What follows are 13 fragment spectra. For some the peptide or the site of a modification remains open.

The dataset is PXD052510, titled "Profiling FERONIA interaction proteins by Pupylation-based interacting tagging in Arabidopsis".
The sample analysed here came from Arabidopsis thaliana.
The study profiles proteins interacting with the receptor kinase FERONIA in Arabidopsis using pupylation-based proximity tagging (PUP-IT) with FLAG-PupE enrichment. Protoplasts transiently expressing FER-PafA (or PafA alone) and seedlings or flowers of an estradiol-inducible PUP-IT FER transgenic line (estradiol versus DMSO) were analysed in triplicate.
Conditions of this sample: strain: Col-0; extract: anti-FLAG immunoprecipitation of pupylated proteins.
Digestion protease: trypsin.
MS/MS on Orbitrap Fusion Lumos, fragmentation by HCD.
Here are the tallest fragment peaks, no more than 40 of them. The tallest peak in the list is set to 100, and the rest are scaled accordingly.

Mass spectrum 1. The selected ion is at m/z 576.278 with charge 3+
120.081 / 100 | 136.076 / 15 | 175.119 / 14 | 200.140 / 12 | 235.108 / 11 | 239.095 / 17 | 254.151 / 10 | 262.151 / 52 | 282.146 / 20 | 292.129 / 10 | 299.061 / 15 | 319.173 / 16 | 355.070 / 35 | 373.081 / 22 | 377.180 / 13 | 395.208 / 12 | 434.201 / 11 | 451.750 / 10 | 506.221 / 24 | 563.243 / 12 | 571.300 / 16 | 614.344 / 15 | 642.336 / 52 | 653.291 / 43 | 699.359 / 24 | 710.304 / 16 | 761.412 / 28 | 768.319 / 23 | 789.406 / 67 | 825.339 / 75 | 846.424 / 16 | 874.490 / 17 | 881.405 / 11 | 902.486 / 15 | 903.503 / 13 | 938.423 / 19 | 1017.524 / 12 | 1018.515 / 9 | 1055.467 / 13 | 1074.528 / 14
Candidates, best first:
- RPPGYAFLD[Carbamidomethyl]FEDSR, 55%
- RPPGYAFLDFED[Carbamidomethyl]SR, 10%
- RPPGYAFLDFE[Carbamidomethyl]DSR, 5%
The site of the modification is ambiguous.
Neutral mass: 1725.812 Da
Annotated peaks, taking the likeliest candidate:
175.12	y1
262.15	y2
377.18	y3
506.22	y4
653.29	y5
825.34	y6
938.42	y7
571.30	b5
642.34	b6
789.41	b7
395.21	b7(2+)
902.49	b8
451.75	b8(2+)
614.34	a6
761.41	a7
874.49	a8
235.11	int YA
292.13	int GYA
120.08	F immonium
136.08	Y immonium

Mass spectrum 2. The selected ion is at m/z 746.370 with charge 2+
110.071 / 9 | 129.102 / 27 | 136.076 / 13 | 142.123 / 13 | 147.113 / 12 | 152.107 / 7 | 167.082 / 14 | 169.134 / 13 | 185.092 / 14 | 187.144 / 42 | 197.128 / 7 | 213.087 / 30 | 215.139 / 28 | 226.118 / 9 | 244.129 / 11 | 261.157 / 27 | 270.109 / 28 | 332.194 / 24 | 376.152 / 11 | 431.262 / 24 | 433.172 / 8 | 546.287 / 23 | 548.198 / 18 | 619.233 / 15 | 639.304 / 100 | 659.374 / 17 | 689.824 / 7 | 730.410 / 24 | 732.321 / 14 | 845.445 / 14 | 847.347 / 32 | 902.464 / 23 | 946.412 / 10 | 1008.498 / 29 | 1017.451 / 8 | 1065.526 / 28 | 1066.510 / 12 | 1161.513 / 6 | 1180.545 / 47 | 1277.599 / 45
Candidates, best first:
- LTPD[Carbamidomethyl]YDALDVANK, 35%
- LTPDYD[Carbamidomethyl]ALDVANK, 35%
The site of the modification is ambiguous.
Neutral mass: 1490.725 Da
Annotated peaks, taking the likeliest candidate:
147.11	y1
261.16	y2
332.19	y3
431.26	y4
546.29	y5
659.37	y6
730.41	y7
845.45	y8
1008.50	y9
1180.55	y10
1277.60	y11
639.30	y11(2+)
689.82	y12(2+)
215.14	b2
129.10	y1-H2O
244.13	y2-NH3
197.13	b2-H2O
187.14	a2
270.11	int PD[Carbamidomethyl]
433.17	int PD[Carbamidomethyl]Y
548.20	int PD[Carbamidomethyl]YD
619.23	int PD[Carbamidomethyl]YDA
732.32	int PD[Carbamidomethyl]YDAL
136.08	Y immonium

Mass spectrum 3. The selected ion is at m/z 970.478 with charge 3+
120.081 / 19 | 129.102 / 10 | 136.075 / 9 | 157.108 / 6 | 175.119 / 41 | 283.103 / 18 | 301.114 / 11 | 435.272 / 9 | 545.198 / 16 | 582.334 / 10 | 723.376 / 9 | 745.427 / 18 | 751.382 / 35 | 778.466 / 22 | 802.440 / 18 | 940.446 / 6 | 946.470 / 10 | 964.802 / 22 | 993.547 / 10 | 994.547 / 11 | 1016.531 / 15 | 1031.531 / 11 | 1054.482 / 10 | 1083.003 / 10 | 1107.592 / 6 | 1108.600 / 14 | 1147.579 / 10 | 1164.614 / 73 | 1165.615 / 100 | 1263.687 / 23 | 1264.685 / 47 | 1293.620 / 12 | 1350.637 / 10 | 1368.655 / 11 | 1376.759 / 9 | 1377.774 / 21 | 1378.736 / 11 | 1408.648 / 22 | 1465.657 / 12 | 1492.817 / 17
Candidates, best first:
- RPPGYAFLEFDDERDALDAISALD[Carbamidomethyl]R, 20%
- RPPGYAFLEFDDERDALD[Carbamidomethyl]AISALDR, 10%
The site of the modification is ambiguous.
Neutral mass: 2908.412 Da
Annotated peaks, taking the likeliest candidate:
175.12	y1
802.44	y7
751.38	y13(2+)
1031.53	b9
1293.62	b11
1408.65	b12
1054.48	b18(2+)
157.11	y1-H2O
964.80	parent-NH3(3+)
120.08	F immonium
136.08	Y immonium

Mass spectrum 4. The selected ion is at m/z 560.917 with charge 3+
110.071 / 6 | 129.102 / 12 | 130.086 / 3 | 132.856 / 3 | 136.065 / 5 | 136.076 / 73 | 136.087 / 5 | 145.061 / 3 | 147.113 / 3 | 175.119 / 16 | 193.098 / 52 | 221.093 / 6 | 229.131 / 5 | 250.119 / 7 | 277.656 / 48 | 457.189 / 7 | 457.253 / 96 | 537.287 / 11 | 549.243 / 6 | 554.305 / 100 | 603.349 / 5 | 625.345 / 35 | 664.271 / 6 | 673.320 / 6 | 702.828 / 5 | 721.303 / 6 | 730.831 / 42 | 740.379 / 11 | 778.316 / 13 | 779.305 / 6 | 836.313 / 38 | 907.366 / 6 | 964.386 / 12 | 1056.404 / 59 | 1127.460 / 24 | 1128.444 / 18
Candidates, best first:
- GYDD[Carbamidomethyl]RGGYDAPPQGR, 65%
- GYD[Carbamidomethyl]DRGGYDAPPQGR, 5%
The site of the modification is ambiguous.
Neutral mass: 1679.729 Da
Annotated peaks, taking the likeliest candidate:
175.12	y1
457.25	y4
229.13	y4(2+)
554.31	y5
277.66	y5(2+)
625.35	y6
740.38	y7
673.32	y12(2+)
730.83	y13(2+)
221.09	b2
664.27	b5
721.30	b6
778.32	b7
1056.40	b9
1127.46	b10
537.29	y5-NH3
193.10	a2
136.08	Y immonium

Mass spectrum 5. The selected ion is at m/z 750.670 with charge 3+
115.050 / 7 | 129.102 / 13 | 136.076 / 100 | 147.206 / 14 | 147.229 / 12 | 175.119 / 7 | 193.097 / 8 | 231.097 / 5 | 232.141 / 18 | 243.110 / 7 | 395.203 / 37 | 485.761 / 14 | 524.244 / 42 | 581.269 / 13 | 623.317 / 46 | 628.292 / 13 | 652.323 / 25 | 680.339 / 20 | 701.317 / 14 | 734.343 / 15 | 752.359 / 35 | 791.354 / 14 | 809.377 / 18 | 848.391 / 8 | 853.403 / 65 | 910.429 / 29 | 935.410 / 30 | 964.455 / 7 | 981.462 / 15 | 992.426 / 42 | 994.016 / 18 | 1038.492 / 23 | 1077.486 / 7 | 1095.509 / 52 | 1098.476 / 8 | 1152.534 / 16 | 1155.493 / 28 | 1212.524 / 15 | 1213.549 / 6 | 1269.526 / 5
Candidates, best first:
- KPESE[Carbamidomethyl]YGSGYGGQTEVEYGR, 35%
- KPE[Carbamidomethyl]SEYGSGYGGQTEVEYGR, 35%
The site of the modification is ambiguous.
Neutral mass: 2248.988 Da
Annotated peaks, taking the likeliest candidate:
175.12	y1
232.14	y2
395.20	y3
524.24	y4
623.32	y5
752.36	y6
853.40	y7
981.46	y8
1038.49	y9
1095.51	y10
628.29	b5
791.35	b6
848.39	b7
935.41	b8
992.43	b9
1155.49	b10
1212.52	b11
1269.53	b12
734.34	y6-H2O
1077.49	y10-H2O
115.05	int GG
231.10	int TE
243.11	int GGQ
136.08	Y immonium

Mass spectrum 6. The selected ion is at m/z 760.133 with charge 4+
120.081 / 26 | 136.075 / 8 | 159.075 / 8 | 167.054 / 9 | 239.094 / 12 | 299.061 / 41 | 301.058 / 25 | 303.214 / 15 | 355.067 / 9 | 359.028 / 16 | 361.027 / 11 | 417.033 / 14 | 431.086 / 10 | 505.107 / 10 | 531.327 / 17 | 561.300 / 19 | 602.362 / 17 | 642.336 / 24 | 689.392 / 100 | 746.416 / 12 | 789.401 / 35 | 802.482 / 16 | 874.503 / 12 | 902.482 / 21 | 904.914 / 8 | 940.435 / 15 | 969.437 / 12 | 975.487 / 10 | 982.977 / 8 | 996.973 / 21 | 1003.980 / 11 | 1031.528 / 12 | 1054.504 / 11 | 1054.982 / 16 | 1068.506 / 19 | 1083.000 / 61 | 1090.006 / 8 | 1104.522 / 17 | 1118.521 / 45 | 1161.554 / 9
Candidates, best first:
- RPPGYAFLEFDDERDALD[Carbamidomethyl]AISALDRK, 75%
Neutral mass: 3036.503 Da
Annotated peaks:
303.21	y2
531.33	y4
602.36	y5
689.39	y6
802.48	y7
1003.98	y17(2+)
1068.51	y18(2+)
642.34	b6
789.40	b7
902.48	b8
1031.53	b9
904.91	b15(2+)
940.44	b16(2+)
996.97	b17(2+)
1083.00	b18(2+)
1118.52	b19(2+)
159.08	int SA
120.08	F immonium
136.08	Y immonium

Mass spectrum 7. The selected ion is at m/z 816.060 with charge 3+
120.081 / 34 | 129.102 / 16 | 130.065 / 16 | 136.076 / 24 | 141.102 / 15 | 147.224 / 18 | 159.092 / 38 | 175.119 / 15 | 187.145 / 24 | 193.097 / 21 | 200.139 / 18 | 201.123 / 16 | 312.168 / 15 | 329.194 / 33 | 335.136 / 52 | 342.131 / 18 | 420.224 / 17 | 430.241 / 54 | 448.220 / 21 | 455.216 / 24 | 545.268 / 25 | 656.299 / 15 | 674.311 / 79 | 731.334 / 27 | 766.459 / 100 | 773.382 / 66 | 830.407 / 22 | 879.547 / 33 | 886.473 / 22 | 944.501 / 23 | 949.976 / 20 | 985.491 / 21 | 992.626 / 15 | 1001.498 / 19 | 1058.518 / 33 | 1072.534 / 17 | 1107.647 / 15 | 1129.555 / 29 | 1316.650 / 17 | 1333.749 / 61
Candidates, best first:
- GYNIVGNIGDQWAD[Carbamidomethyl]LVEDTPGR, 45%
- GYNIVGNIGD[Carbamidomethyl]QWADLVEDTPGR, 25%
The site of the modification is ambiguous.
Neutral mass: 2445.158 Da
Annotated peaks, taking the likeliest candidate:
175.12	y1
329.19	y3
430.24	y4
545.27	y5
674.31	y6
773.38	y7
886.47	y8
1058.52	y9
1129.56	y10
335.14	b3
448.22	b4
312.17	y3-NH3
656.30	y6-H2O
193.10	a2
420.22	a4
136.08	Y immonium
159.09	W immonium

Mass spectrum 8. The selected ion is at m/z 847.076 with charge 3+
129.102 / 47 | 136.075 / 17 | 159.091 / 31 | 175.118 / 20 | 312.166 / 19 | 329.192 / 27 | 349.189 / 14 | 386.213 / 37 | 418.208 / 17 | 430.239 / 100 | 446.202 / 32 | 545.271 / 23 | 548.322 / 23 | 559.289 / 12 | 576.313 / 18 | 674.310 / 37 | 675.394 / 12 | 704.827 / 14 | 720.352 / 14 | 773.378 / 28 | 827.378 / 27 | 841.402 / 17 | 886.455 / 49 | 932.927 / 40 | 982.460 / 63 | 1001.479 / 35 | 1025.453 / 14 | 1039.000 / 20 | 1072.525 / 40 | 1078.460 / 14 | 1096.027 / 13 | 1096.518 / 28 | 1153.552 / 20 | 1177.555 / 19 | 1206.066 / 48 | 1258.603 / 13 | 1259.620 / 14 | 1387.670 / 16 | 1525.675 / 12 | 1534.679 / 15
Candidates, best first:
- KGYNIVGNIGDQWADLVEDTPGR plus a sodium ion in place of a proton (+21.982 Da), site not determined, 90%
Neutral mass: 2538.206 Da
Annotated peaks:
175.12	y1
329.19	y3
430.24	y4
545.27	y5
674.31	y6
773.38	y7
886.46	y8
1001.48	y9
1072.53	y10
1258.60	y11
932.93	y17(2+)
982.46	y18(2+)
1039.00	y19(2+)
1096.03	y20(2+)
1177.56	y21(2+)
1206.07	y22(2+)
349.19	b3
576.31	b5
1153.55	b11
827.38	b15(2+)
312.17	y3-NH3
446.20	b4-NH3
559.29	b5-NH3
548.32	a5
841.40	parent-NH3(3+)
136.08	Y immonium
159.09	W immonium

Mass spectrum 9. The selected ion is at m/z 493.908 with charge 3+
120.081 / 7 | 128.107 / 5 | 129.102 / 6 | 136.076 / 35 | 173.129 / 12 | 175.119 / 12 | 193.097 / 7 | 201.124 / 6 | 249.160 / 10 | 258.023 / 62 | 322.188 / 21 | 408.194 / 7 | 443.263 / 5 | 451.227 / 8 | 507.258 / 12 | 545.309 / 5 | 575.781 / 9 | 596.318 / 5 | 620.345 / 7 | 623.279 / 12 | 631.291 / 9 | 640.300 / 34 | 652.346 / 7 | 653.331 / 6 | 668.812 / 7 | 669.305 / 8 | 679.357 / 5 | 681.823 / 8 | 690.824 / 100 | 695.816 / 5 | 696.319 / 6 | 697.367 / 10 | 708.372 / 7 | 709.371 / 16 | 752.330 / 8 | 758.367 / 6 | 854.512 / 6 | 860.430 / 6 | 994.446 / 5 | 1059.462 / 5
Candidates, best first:
- VTERELED[Carbamidomethyl]EFR, 65%
- VTERELEDE[Carbamidomethyl]FR, 5%
The site of the modification is ambiguous.
Neutral mass: 1478.702 Da
Annotated peaks, taking the likeliest candidate:
175.12	y1
322.19	y2
451.23	y3
623.28	y4
752.33	y5
994.45	y7
575.78	y8(2+)
640.30	y9(2+)
690.82	y10(2+)
201.12	b2
631.29	y9-H2O(2+)
681.82	y10-H2O(2+)
173.13	a2
120.08	F immonium

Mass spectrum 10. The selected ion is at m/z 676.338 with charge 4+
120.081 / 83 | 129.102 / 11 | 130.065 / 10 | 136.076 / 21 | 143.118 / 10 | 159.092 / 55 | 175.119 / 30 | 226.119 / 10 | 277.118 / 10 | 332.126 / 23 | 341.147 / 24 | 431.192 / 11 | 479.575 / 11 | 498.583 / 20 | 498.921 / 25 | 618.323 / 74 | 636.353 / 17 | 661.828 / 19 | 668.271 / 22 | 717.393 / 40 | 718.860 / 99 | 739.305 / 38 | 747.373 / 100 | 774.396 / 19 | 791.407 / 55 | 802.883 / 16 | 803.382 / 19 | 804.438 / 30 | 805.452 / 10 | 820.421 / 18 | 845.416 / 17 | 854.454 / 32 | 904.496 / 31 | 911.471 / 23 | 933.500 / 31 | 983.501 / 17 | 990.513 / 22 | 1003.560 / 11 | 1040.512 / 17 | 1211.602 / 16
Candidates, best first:
- IGIAH[Carbamidomethyl]SPAWFEPQDLEHVGGSIER, 20%
- [Carbamidomethyl]-IGIAHSPAWFEPQDLEHVGGSIER, 15%
The site of the modification is ambiguous.
Neutral mass: 2701.323 Da
Annotated peaks, taking the likeliest candidate:
175.12	y1
618.32	y6
717.39	y7
854.45	y8
983.50	y9
1211.60	y11
718.86	y13(2+)
479.58	y13(3+)
636.35	b6
804.44	b8
990.51	b9
661.83	y12-NH3(2+)
143.12	a2
226.12	int PQ
277.12	int FE
341.15	int PQD
120.08	F immonium
159.09	W immonium

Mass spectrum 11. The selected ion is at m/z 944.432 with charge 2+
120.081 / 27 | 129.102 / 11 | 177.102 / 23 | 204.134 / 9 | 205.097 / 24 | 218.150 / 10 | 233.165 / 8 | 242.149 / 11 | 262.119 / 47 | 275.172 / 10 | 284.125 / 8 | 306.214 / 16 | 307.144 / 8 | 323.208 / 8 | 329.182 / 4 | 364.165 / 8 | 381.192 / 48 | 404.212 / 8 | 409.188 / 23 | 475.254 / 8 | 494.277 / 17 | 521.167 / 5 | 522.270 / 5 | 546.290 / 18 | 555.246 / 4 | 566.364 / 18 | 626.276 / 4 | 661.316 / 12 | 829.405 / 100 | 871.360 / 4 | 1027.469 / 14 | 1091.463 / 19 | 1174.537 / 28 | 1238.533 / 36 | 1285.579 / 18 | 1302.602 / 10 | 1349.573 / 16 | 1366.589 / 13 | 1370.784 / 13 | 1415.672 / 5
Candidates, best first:
- GFGFIQFM[Oxidation]DPADAAE[Carbamidomethyl]AK, 65%
- GFGFIQFM[Oxidation]DPADAAEAK[Carbamidomethyl], 10%
The site of the modification is ambiguous.
Neutral mass: 1886.849 Da
Annotated peaks, taking the likeliest candidate:
218.15	y2
404.21	y3
475.25	y4
546.29	y5
661.32	y6
829.41	y8
1091.46	y10
1238.53	y11
1366.59	y12
205.10	b2
262.12	b3
409.19	b4
522.27	b5
129.10	y1-H2O
1027.47	y10-CH4SO
1174.54	y11-CH4SO
1302.60	y12-CH4SO
1349.57	y12-NH3
1415.67	y13-CH4SO
177.10	a2
381.19	a4
494.28	a5
242.15	int IQ
284.13	int DPA
120.08	F immonium

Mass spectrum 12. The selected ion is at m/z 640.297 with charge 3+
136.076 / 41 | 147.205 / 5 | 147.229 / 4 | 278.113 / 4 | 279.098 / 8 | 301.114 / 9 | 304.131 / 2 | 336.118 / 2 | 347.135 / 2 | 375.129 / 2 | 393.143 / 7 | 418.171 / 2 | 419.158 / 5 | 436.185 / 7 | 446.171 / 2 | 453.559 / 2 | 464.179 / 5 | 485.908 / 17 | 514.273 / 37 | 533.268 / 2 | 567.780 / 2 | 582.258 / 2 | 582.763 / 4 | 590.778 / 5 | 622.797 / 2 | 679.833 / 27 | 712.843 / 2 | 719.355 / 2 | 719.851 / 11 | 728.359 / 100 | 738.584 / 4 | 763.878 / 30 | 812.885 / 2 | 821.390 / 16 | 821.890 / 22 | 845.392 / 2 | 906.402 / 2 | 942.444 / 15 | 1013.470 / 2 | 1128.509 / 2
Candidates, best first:
- GGYDAPPQGR[Methyl]GGYDGPQGR, 35%
Neutral mass: 1917.869 Da
Annotated peaks:
514.27	y5
906.40	y9
679.83	y13(2+)
728.36	y14(2+)
763.88	y15(2+)
821.39	y16(2+)
278.11	b3
393.14	b4
464.18	b5
1013.47	b10
622.80	y12-NH3(2+)
719.36	y14-H2O(2+)
719.85	y14-NH3(2+)
812.89	y16-NH3(2+)
375.13	b4-H2O
446.17	b5-H2O
436.19	a5
279.10	int YD
336.12	int GYD
136.08	Y immonium
821.89	y16(2+) 13C

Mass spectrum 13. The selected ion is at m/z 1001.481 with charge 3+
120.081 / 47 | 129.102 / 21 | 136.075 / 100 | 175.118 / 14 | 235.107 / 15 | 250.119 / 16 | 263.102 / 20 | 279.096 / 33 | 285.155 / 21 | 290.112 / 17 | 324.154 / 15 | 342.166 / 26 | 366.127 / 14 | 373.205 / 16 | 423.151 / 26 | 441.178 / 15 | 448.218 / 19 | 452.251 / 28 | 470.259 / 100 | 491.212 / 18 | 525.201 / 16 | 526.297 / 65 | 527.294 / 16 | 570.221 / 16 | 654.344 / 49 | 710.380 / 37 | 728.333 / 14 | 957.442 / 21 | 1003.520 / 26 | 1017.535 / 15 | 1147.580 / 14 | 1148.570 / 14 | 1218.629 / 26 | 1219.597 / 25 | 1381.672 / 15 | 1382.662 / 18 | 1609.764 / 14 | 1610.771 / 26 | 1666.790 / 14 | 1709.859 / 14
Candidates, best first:
- GSYDFLGLNYYVTQYAH[Carbamidomethyl]ALDPSPPEK, 20%
- GSYDFLGLNYYVTQYAHALD[Carbamidomethyl]PSPPEK, 15%
The site of the modification is ambiguous.
Neutral mass: 3001.421 Da
Annotated peaks, taking the likeliest candidate:
373.21	y3
470.26	y4
654.34	y6
1147.58	y10
1218.63	y11
1381.67	y12
1610.77	y14
1709.86	y15
423.15	b4
570.22	b5
129.10	y1-H2O
452.25	y4-H2O
290.11	b3-H2O
235.11	int YA
263.10	int DF
279.10	int YD
285.16	int GLN
324.15	int PPE
366.13	int SYD
441.18	int NYY
448.22	int GLNY
120.08	F immonium
136.08	Y immonium